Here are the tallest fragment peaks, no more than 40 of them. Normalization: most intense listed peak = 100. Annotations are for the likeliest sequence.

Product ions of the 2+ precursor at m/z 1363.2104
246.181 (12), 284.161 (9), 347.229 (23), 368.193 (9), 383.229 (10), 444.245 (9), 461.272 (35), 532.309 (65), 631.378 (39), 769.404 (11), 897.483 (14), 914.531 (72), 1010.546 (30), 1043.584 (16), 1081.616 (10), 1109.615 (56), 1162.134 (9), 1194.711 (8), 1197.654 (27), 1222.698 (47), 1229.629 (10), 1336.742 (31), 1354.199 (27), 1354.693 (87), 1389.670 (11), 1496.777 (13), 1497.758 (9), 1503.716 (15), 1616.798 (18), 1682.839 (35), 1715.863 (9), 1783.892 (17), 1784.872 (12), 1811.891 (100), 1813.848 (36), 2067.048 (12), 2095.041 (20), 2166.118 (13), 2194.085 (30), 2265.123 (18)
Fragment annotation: 246.181 -> y2, 347.229 -> y3, 461.272 -> y4, 532.309 -> y5, 631.378 -> y6, 914.531 -> y9, 1043.584 -> y10, 1229.629 -> y12, 1389.670 -> y13, 1503.716 -> y14, 1616.798 -> y15, 1715.863 -> y16, 1162.134 -> y21 2+, 1197.654 -> y22 2+, 769.404 -> b7, 1010.546 -> b9, 1109.615 -> b10, 1222.698 -> b11, 1336.742 -> b12, 1496.777 -> b13, 1682.839 -> b15, 1811.891 -> b16, 2095.041 -> b19, 2194.085 -> b20, 2265.123 -> b21, 444.245 -> y4-NH3, 1081.616 -> a10, 1194.711 -> a11, 1783.892 -> a16, 2067.048 -> a19, 2166.118 -> a20, 1354.199 -> precursor-H2O 2+, 1354.693 -> precursor-NH3 2+, 284.161 -> internal PSV, 383.229 -> internal PSVV
Call: AMEAPLRQIVLNC[+57.0215]GEEPSVVANTVK [99%]
Modified residues: carbamidomethylation on C13
Precursor mass error: +4.5 ppm
Matched intensity: 92%
Bond coverage: 15 of 24
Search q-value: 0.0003
Neutral mass: 2724.406 Da
Residues the ladder does not order: A1-E3, P5-R7, Q8-I9, G14-E15, P17-V19, V24-K25

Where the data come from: The protease used was trypsin. Instrument: Q Exactive (fragmentation by HCD).